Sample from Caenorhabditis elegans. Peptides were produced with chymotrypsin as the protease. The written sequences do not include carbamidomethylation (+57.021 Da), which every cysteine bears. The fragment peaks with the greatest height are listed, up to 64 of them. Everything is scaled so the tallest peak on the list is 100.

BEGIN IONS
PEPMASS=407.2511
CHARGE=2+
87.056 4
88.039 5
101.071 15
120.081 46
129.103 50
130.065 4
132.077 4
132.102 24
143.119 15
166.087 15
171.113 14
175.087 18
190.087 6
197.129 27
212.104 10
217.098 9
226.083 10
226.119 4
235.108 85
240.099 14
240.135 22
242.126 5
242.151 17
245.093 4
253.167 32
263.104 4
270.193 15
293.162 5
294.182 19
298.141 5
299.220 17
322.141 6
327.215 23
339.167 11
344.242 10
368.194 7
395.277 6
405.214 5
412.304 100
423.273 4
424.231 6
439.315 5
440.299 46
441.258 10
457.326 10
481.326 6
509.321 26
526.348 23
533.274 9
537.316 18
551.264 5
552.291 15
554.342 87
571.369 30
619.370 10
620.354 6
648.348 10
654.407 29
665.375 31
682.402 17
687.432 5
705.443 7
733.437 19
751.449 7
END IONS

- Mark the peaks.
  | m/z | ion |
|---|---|
| 87.06 | Imm-N |
| 101.07 | Imm-Q |
| 132.10 | y(1) |
| 242.15 | y(2)-18 |
| 253.17 | b(2)-17 |
| 270.19 | b(2) |
| 299.22 | a(3) |
| 327.22 | b(3) |
| 412.30 | a(4) |
| 423.27 | b(4)-17 |
| 440.30 | b(4) |
| 441.26 | internal RGIN |
| 526.35 | a(5) |
| 537.32 | b(5)-17 |
| 554.34 | b(5) |
| 654.41 | a(6) |
| 665.38 | b(6)-17 |
| 682.40 | b(6) |

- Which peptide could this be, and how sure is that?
  IRGINQL
Probability: 0.99
Other candidates: none in contention

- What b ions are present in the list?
  b2, b3, b4, b5 and b6.

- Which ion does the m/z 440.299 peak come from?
  Ion b(4) is the peak at m/z 440.299: the first 4 residues (IRGI), charge 1+.

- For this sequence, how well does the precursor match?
  Against the calculated m/z of 407.2507, the error is +1.0 ppm.

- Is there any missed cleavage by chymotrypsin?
  No site was missed.